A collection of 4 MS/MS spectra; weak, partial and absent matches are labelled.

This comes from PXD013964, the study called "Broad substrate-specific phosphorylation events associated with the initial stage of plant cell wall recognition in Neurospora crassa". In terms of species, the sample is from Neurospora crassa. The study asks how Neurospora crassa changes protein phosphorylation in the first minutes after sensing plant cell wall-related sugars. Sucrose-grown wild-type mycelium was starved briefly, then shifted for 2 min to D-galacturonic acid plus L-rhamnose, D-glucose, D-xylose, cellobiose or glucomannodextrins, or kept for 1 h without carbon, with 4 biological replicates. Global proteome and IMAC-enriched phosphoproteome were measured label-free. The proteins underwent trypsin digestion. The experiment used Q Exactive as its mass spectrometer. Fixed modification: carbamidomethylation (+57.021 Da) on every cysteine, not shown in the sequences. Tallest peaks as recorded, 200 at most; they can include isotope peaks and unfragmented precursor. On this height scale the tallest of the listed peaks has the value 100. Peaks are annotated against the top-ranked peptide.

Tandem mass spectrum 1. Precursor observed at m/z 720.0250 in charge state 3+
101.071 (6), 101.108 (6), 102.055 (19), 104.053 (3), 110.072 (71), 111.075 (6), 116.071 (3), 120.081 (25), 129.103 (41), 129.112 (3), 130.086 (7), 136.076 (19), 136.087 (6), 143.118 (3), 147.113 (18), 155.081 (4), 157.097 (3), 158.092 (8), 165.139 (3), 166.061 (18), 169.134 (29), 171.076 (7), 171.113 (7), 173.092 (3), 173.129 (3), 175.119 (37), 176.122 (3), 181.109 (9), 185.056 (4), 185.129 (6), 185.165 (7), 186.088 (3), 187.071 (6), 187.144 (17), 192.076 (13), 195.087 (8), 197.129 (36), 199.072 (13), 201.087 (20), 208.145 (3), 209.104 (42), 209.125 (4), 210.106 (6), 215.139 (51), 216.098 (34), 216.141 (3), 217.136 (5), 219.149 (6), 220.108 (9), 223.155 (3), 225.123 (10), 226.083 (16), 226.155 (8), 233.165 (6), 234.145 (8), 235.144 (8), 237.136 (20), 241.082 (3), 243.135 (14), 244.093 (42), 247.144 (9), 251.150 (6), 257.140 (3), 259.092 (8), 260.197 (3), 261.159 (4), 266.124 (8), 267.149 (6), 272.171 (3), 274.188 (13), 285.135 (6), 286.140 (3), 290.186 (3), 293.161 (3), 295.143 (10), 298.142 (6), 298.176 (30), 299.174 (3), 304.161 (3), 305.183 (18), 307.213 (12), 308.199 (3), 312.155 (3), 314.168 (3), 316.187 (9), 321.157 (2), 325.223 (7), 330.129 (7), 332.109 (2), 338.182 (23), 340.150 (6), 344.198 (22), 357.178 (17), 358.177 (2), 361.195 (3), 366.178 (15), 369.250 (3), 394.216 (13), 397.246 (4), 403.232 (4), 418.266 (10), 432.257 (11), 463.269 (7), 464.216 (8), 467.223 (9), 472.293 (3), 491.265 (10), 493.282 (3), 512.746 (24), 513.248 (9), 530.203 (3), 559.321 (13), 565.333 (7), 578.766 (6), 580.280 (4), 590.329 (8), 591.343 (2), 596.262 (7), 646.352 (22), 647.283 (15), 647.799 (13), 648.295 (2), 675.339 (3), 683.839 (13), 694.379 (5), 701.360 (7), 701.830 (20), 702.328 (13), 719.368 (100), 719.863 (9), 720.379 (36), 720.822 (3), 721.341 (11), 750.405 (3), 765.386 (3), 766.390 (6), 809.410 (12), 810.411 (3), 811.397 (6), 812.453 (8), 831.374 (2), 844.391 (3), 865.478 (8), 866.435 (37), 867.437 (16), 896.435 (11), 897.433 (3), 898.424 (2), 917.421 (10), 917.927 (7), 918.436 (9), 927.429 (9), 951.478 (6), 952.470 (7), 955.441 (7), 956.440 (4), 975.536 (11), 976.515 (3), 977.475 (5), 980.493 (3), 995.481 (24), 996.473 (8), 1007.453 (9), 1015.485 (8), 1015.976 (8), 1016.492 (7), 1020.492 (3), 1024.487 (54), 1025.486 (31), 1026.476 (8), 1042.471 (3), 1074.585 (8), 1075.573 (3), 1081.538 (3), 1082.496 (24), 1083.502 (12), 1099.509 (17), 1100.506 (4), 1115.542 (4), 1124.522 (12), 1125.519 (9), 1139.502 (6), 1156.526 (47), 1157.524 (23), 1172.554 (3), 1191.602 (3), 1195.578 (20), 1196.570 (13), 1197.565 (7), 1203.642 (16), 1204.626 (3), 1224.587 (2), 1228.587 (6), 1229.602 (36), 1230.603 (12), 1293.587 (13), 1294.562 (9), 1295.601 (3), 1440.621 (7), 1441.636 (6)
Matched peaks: y1 at 175.119, y2 at 338.182, y3 at 467.223, y4 at 596.262, y6 at 811.397, y7 at 898.424, y8 at 955.441, y9 at 1042.471, y10 at 1099.509, y11 at 1156.526, y11^2 at 578.766, y12 at 1293.587, y12^2 at 647.283, y13 at 1440.621, y16^2 at 917.421, y18^2 at 1015.485, b2 at 226.155, b3 at 325.223, b4 at 472.293, b11 at 1203.642, y1-NH3 at 158.092, y2-NH3 at 321.157, y9-H2O at 1024.487, y9-H2O^2 at 512.746, y10-NH3 at 1082.496, y11-NH3 at 1139.502, b2-H2O at 208.145, b2-NH3 at 209.125, b3-H2O at 307.213, b3-NH3 at 308.199, a1 at 101.108, internal PVF at 344.198, internal PVFF at 491.265, internal VFFV at 493.282, internal PVFFV at 590.329, imm. E at 102.055, imm. H at 110.072, imm. F at 120.081, imm. R at 129.112, imm. Y at 136.076, imm. H iso1 at 111.075, y1 iso1 at 176.122, y9-H2O^2 iso1 at 513.248, y16^2 iso1 at 917.927, y16^2 iso2 at 918.436, y8 iso1 at 956.440, y9-H2O iso1 at 1025.486, y10-NH3 iso1 at 1083.502, y10 iso1 at 1100.506, y11 iso1 at 1157.524, y13 iso1 at 1441.636
ID: KPVFFVFHGGSGSSKEEYR
Reliability: almost certain
Mass error: -5.2 ppm
Measured neutral mass: 2157.053 Da

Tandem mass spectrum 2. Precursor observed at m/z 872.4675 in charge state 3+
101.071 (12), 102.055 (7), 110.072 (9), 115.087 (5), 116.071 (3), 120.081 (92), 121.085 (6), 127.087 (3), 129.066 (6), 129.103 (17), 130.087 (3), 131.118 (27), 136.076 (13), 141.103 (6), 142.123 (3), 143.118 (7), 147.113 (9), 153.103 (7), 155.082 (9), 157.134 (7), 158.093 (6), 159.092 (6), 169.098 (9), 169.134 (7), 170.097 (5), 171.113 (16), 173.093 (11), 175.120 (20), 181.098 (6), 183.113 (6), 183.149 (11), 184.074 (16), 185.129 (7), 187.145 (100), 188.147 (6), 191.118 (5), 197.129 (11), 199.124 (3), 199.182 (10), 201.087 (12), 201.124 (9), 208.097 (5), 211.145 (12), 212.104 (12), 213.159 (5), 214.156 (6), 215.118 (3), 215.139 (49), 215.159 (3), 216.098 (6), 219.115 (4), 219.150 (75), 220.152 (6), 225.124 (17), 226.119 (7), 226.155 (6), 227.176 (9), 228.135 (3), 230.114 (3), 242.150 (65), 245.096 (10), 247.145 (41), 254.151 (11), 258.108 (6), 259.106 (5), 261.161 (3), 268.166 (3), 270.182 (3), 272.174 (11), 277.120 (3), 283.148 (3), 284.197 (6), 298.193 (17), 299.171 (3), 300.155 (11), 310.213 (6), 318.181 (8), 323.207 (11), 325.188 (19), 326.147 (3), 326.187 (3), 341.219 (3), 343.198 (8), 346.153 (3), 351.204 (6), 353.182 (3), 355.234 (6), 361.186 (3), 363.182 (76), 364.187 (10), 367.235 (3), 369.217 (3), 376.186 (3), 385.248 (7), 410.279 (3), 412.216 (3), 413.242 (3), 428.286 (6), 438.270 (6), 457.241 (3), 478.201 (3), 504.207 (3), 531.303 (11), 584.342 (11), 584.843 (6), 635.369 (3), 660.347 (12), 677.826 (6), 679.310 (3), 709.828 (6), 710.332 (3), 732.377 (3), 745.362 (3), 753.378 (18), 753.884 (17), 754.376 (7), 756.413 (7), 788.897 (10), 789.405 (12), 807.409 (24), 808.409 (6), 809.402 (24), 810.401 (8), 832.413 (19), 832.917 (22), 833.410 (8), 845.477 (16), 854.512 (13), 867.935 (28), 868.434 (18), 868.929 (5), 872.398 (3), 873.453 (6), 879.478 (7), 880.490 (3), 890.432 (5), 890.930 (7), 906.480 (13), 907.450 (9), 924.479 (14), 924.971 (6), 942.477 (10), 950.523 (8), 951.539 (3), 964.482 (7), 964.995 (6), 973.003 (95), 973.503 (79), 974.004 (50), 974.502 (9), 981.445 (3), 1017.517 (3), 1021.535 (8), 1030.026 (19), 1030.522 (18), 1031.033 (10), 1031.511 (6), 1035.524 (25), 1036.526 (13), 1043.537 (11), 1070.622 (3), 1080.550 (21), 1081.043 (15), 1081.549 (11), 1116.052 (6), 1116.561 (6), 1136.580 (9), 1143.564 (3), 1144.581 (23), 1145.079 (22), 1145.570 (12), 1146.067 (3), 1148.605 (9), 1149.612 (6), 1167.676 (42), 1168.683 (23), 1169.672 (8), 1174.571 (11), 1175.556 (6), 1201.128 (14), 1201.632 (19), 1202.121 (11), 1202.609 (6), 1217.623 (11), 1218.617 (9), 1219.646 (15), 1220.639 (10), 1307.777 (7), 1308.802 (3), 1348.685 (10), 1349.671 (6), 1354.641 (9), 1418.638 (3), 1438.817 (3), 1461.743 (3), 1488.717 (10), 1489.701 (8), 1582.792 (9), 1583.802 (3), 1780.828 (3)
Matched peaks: y1 at 175.120, y3 at 363.182, y4 at 478.201, y7 at 809.402, y9 at 981.445, y14^2 at 753.378, y15^2 at 788.897, y16^2 at 832.413, y17^2 at 867.935, y18^2 at 924.479, y19^2 at 973.003, y20^2 at 1030.026, y21^2 at 1080.550, y22^2 at 1116.052, y23^2 at 1144.581, y24^2 at 1201.128, b2 at 215.139, b4 at 385.248, y1-NH3 at 158.093, y2-NH3 at 215.118, y3-NH3 at 346.153, y14-NH3 at 1488.717, y19-NH3^2 at 964.482, b2-H2O at 197.129, b3-H2O at 310.213, b4-H2O at 367.235, b5-H2O at 438.270, a2 at 187.145, internal GA-CO at 101.071, internal PG-CO at 127.087, internal GA at 129.066, internal AP-CO at 141.103, internal LG-CO at 143.118, internal PG at 155.082, internal LA-CO at 157.134, internal AP at 169.098, internal LG at 171.113, internal AT at 173.093, internal PL-CO at 183.149, internal LA at 185.129, internal FA-CO at 191.118, internal IL-CO at 199.182, internal PL at 211.145, internal NP at 212.104, internal TN at 216.098, internal FA at 219.115, internal APG at 226.119, internal IL at 227.176, internal GAT at 230.114, internal LGA at 242.150, internal ILG at 284.197, internal ALD at 300.155, internal NPL at 325.188, internal LGAT at 343.198, internal ILGA at 355.234, internal PLAS at 369.217, imm. F at 120.081, imm. F iso1 at 121.085, a2 iso1 at 188.147, y3 iso1 at 364.187, y14^2 iso1 at 753.884, y15^2 iso1 at 789.405, y7 iso1 at 810.401, y16^2 iso1 at 832.917, y17^2 iso1 at 868.434, y17^2 iso2 at 868.929, y19^2 iso1 at 973.503, y19^2 iso2 at 974.004, y19^2 iso3 at 974.502, y20^2 iso1 at 1030.522, y21^2 iso1 at 1081.043, y21^2 iso2 at 1081.549, y22^2 iso1 at 1116.561, y23^2 iso1 at 1145.079, y24^2 iso1 at 1201.632
ID: TILGATNPLASAPGTIRGDFALDMGR
Reliability: highly likely
Mass error: +10.3 ppm
Measured neutral mass: 2614.381 Da

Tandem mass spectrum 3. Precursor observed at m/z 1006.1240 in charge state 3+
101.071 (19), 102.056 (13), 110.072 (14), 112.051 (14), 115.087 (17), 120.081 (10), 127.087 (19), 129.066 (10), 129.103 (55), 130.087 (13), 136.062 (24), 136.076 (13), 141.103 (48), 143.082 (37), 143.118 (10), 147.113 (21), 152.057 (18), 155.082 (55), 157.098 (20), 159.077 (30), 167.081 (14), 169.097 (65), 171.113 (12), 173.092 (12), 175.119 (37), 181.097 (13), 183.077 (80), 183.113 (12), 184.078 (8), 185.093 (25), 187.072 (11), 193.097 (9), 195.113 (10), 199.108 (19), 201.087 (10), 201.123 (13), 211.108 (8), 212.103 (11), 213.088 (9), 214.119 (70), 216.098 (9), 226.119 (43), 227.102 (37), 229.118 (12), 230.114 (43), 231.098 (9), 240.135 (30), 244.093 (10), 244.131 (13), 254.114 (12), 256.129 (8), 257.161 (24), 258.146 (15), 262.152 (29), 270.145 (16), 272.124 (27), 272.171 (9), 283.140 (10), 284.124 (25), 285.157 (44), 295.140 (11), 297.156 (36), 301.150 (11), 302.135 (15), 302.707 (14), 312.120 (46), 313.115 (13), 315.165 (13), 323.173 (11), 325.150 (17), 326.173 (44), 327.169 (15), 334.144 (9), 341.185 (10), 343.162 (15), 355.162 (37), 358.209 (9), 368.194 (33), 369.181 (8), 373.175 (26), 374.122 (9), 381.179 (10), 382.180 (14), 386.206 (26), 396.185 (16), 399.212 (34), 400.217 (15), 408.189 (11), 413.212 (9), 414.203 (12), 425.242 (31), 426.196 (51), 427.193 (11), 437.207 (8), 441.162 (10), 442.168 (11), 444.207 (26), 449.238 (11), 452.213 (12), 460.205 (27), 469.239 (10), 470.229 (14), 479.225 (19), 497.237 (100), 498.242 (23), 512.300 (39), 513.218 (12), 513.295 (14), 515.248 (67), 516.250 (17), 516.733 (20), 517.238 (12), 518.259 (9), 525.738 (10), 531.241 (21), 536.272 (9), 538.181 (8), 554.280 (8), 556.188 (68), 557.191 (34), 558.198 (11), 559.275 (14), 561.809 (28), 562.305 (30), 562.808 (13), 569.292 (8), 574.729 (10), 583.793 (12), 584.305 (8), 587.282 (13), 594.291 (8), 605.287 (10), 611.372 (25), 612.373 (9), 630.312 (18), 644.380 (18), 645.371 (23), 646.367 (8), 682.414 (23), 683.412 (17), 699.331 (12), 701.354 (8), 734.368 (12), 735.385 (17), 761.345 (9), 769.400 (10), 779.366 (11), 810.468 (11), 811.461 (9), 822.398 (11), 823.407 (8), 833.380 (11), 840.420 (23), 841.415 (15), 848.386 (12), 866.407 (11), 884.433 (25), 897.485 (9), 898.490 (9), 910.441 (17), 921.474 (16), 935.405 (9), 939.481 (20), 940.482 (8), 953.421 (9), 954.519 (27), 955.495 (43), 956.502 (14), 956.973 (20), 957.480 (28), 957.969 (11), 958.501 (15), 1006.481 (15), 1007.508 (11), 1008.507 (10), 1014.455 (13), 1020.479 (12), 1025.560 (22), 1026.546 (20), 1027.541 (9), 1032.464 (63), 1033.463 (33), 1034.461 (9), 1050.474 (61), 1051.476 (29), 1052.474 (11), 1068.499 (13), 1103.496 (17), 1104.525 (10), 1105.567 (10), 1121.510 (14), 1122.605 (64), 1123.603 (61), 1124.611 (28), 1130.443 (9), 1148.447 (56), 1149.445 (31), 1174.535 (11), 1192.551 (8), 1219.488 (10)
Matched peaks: y1 at 147.113, y4 at 449.238, y11 at 1148.447, y11^2 at 574.729, y12 at 1219.488, b2 at 143.082, b3 at 214.119, b4 at 285.157, b5 at 386.206, b6 at 515.248, b9 at 840.420, b10 at 939.481, y1-H2O at 129.103, y1-NH3 at 130.087, y2-H2O at 257.161, y2-NH3 at 258.146, y3-NH3^2 at 173.092, y5-H3PO4 at 518.259, y6-H3PO4 at 605.287, y10-H3PO4 at 953.421, y11-H3PO4 at 1050.474, y11-H2O at 1130.443, y11-H3PO4^2 at 525.738, y12-H3PO4 at 1121.510, y13-H3PO4 at 1192.551, b5-H2O at 368.194, b6-H2O at 497.237, b7-H2O at 594.291, b9-H2O at 822.398, b10-H2O at 921.474, a2 at 115.087, a5 at 358.209, internal SAA-H2O at 212.103, internal AAT-H2O at 226.119, internal SAA at 230.114, internal AAP at 240.135, internal AAT at 244.131, internal APS at 256.129, internal GVD at 272.124, internal ATE-H2O at 284.124, internal SAAA at 301.150, internal ATE at 302.135, internal AAAT at 315.165, internal PEV at 326.173, internal AAPS at 327.169, internal GVDA at 343.162, internal AATE at 373.175, internal PEVV at 425.242, imm. Q at 101.071, imm. E at 102.056, b6-H2O iso1 at 498.242, b6 iso1 at 516.250, b9-H2O iso1 at 823.407, b10 iso1 at 940.482, y11-H3PO4 iso1 at 1051.476, y11-H3PO4 iso2 at 1052.474, y11 iso1 at 1149.445
ID: AAAATEPEVVSTGVDAVSAAAPSSSSSS[Phospho]SSQK
Reliability: less likely
Also possible: AAAATEPEVVSTGVDAVSAAAPSSSSS[Phospho]SSSQK (less likely); AAAATEPEVVSTGVDAVSAAAPSSSSSSS[Phospho]SQK (less likely); AAAATEPEVVSTGVDAVSAAAPSSSS[Phospho]SSSSQK (less likely)
The site of the modification is ambiguous.
Measured neutral mass: 3015.350 Da

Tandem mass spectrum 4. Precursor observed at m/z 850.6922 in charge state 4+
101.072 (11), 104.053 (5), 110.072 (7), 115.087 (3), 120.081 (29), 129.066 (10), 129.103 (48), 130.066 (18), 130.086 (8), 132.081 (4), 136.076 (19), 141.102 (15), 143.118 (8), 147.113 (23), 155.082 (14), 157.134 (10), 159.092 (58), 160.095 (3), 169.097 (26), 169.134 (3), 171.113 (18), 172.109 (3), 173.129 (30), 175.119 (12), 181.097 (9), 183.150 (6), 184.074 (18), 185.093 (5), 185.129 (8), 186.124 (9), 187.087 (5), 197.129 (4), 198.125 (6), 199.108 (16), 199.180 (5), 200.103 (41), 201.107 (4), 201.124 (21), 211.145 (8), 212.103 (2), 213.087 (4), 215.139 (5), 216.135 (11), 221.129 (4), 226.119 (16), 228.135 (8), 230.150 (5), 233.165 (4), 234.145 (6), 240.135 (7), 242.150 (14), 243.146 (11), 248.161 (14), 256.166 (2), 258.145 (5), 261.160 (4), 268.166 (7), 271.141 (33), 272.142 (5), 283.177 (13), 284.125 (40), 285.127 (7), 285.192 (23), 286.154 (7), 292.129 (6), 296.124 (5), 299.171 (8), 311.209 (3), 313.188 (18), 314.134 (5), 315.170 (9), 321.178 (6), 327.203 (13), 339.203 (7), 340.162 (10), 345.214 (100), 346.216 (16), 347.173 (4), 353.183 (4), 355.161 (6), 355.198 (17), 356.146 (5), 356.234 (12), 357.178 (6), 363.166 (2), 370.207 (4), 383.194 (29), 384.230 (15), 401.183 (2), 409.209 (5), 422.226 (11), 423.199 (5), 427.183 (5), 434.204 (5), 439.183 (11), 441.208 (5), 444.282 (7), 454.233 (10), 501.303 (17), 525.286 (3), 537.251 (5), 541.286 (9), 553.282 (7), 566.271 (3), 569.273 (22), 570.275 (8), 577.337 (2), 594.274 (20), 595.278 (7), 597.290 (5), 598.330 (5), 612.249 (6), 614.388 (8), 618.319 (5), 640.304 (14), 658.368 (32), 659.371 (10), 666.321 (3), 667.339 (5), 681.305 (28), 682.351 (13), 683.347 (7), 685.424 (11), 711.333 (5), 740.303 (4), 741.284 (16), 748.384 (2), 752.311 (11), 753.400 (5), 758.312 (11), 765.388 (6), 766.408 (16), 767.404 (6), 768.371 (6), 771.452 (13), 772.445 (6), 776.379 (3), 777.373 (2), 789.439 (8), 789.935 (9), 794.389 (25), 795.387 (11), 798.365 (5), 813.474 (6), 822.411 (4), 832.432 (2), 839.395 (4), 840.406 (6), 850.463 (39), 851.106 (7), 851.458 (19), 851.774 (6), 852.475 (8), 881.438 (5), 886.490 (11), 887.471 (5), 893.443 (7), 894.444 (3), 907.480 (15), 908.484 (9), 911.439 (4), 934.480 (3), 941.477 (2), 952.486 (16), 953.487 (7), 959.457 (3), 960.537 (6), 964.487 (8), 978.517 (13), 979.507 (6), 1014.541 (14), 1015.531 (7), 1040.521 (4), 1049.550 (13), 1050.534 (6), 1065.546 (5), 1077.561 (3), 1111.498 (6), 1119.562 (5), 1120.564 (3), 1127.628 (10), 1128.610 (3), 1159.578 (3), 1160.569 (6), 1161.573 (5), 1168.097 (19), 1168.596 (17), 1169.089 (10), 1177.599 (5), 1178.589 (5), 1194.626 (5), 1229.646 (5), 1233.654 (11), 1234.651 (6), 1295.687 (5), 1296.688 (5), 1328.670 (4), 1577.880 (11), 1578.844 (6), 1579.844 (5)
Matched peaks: y1 at 147.113, y2 at 248.161, y3 at 345.214, y4 at 444.282, y5 at 501.303, y6 at 614.388, y7 at 685.424, y15 at 1577.880, y15^2 at 789.439, y22^2 at 1119.562, y23^2 at 1168.097, b2 at 129.066, b3 at 200.103, b4 at 313.188, b8 at 667.339, b9 at 766.408, b10 at 952.486, b13 at 1233.654, y1-H2O at 129.103, y1-NH3 at 130.086, y2-H2O at 230.150, y3-H2O at 327.203, y5-H2O^2 at 242.150, y23-NH3^2 at 1159.578, b10-H2O at 934.480, a2 at 101.072, a3 at 172.109, a4 at 285.192, internal PAG at 226.119, internal APA at 240.135, internal AIA at 256.166, internal PGK at 283.177, internal PAD at 284.125, internal IPAG at 339.203, internal PAGN at 340.162, internal FQA at 347.173, internal APAD at 355.161, internal GVPT at 355.198, internal QALG at 370.207, internal PADV at 383.194, internal DVW at 401.183, internal PAGNT at 441.208, internal PADVW at 569.273, imm. M at 104.053, imm. F at 120.081, imm. W at 159.092, imm. W iso1 at 160.095, b3 iso1 at 201.107, internal PAD iso1 at 285.127, y3 iso1 at 346.216, internal PADVW iso1 at 570.275, y15^2 iso1 at 789.935, b10 iso1 at 953.487, y23^2 iso1 at 1168.596, y23^2 iso2 at 1169.089, b13 iso1 at 1234.651
ID: AGAIAPADVWIPAGNTGMEPGKTSFFQALGVPTK
Reliability: almost certain
Mass error: +1.9 ppm
Measured neutral mass: 3398.740 Da